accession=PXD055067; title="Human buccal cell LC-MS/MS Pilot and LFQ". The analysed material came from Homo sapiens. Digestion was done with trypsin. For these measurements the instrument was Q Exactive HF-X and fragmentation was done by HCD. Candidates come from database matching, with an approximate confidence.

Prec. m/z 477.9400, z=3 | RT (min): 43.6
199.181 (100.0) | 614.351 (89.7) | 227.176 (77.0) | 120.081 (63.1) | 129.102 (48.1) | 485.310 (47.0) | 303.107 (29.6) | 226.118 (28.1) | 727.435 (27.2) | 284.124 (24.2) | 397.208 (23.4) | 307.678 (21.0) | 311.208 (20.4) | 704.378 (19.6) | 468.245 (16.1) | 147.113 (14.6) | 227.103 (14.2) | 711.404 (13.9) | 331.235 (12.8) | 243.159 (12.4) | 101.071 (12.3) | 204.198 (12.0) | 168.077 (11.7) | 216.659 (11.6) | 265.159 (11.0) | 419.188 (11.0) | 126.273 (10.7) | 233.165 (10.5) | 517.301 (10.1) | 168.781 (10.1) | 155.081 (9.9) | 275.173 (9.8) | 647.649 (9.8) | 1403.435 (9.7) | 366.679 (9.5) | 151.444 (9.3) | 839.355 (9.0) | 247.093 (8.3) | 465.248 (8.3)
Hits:
1. QGFIKFPEPGAIK: fairly high
Mods: none
Chemical formula: C69H106N16O17
Calculated mass: 1430.7922 Da
Explained intensity: 48%
Bond coverage: 5 of 12
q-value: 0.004
Protein match: Small proline-rich protein 3 (SPRR3, Q9UBC9)
Location: 120-132
Organism: Homo sapiens
Cleavage: one end was not made by the enzyme
Order taken from the database: Q1-F6, P9-G10, A11-I12
Annotated peaks:
101.071,a1
120.081,Imm-F
129.102,y1-H2O
147.113,y1
168.077,b2-H2O
226.118,int. PGA
243.159,y5^2+
284.124,int. EPG
307.678,y6^2+
331.235,y3
465.248,b8-H2O^2+
485.310,y5
614.351,y6
704.378,b6-NH3
711.404,y7